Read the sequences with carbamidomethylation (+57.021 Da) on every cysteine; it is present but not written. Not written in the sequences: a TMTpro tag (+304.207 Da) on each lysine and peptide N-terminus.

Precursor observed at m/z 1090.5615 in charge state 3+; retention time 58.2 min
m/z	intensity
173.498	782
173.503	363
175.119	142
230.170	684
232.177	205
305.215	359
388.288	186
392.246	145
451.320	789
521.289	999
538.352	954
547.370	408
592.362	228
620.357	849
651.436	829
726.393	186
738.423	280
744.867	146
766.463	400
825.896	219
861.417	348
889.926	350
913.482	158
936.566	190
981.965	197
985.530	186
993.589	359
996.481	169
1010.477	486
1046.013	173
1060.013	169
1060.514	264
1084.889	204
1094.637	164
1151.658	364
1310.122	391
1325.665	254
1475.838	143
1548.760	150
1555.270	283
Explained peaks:
451.32	y(1)
538.35	y(2)
651.44	y(3)
766.46	y(4)
936.57	y(6)
993.59	y(7)
1094.64	y(8)
1151.66	y(9)
1325.67	y(23)++
392.25	b(1)
521.29	b(2)
620.36	b(3)
825.90	b(11)++
861.42	b(12)++
889.93	b(13)++
981.97	b(15)++
1010.48	b(16)++
1060.01	b(17)++
1310.12	b(23)++
985.53	b(6)-NH3
592.36	a(3)
1084.89	precursor-NH3+++
305.22	tag ion
1060.51	b(17)++ M+1
Match: SEVPERPNNCYAGPSGVGTGGLDISK (99%)
Precursor error: -0.5 ppm
Bond coverage: 16 of 25
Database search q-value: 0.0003
From protein: Proline-rich transmembrane protein 3 (Prrt3, D3ZWQ0)
Position in protein: 722-747
Organism: Rattus norvegicus
Neutral mass: 3268.663 Da
Residues whose order the peaks leave open: P4-Y11, P14-S15, G21-L22

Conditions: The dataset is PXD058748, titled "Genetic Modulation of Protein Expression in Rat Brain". The origin of the sample is Rattus norvegicus. The sample: material: whole brain. Peptides were produced with trypsin as the protease. Fragmentation: HCD; instrument: Orbitrap Fusion.